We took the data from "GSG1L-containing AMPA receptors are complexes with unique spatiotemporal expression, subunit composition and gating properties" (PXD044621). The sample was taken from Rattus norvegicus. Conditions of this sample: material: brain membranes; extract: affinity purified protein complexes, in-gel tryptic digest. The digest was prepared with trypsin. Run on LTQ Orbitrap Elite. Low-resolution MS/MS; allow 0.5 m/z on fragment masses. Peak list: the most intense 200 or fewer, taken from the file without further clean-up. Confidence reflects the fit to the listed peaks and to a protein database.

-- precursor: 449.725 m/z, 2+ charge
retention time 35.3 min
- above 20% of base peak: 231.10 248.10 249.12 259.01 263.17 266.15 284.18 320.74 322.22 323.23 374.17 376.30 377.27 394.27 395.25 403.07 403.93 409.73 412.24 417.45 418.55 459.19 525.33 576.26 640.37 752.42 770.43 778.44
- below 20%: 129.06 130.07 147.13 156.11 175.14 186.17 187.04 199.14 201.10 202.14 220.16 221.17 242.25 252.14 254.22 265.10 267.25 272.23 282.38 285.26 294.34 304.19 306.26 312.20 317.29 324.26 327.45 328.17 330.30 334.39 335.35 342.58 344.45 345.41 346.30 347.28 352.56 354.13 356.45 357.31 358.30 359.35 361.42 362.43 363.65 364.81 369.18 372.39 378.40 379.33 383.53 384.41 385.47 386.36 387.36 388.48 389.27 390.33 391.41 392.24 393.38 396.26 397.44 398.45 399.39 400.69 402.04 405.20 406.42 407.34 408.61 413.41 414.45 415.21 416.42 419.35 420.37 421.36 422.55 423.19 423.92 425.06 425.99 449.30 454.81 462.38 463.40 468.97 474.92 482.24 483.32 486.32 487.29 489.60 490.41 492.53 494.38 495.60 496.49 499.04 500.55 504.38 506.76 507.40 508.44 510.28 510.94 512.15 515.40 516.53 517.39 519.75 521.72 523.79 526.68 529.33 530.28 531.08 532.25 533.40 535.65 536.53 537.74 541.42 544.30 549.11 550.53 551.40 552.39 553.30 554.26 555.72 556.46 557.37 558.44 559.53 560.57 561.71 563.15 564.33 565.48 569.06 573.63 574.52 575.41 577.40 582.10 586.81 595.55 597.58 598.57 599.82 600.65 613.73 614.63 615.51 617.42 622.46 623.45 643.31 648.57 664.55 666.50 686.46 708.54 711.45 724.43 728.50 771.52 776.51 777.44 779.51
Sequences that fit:
1) (-17.03)-QFDIQHK: 99%
Modified residues: cyclisation to pyroglutamate on the N-terminus | Chemical formula: C41H59N11O12 | Calculated monoisotopic mass: 897.4345 Da | Matched intensity: 29% | Cleavages seen: 5 of 6 | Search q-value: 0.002 | Residues the ladder does not order: Q1-F2
Annotation:
147.13  y(1)
284.18  y(2)
412.24  y(3)
525.33  y(4)
263.17  y(4)^2
640.37  y(5)
320.74  y(5)^2
259.01  b(2)
374.17  b(3)
487.29  b(4)
752.42  b(6)
266.15  y(2)-H2O
770.43  y(6)-NH3
231.10  a(2)
394.27  y(3)-H2O or y(6)^2
413.41  y(3) 13C
771.52  y(6)-NH3 13C